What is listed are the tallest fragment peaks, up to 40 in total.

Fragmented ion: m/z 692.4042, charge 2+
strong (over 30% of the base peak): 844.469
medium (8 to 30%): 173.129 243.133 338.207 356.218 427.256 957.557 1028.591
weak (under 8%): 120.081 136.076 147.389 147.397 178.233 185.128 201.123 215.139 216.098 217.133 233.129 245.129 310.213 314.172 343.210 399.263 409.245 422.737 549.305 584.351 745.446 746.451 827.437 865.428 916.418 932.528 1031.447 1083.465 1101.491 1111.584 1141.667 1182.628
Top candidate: ELLAIPYLQPAR
Chance of being right: 99%
Formula: C65H106N16O17; Calculated mass: 1382.7922 Da; Error: +1.2 ppm; Matched intensity: 76%; Bond coverage: 6 of 11; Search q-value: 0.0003; Protein match: Dual specificity protein kinase Ttk (LOC113494617, A0A7E5VKL5); Observed mass: 1382.794 Da; Residues the ladder does not order: E1-L2, P6-Y7, L8-Q9, P10-R12
Peak identities: {"y3": 343.210, "y5": 584.351, "y7": 844.469, "y7^2": 422.737, "y8": 957.557, "y9": 1028.591, "y10": 1141.667, "b2": 243.133, "b3": 356.218, "b4": 427.256, "y7-NH3": 827.437, "b3-H2O": 338.207, "b4-H2O": 409.245, "a2": 215.139, "a4": 399.263, "int(LA)": 185.128, "imm Y": 136.076}

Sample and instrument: The study's record names Spodoptera frugiperda and Trichoplusia ni. Experimental condition: strain: High Five; material: cells; extract: tryptic peptides, high pH reversed-phase prefractionated; method: MaxQuant Andromeda peak list, HCD FTMS. The protease here was trypsin. Fragment m/z values are singly charged equivalents where a charge could be assigned, and as recorded otherwise.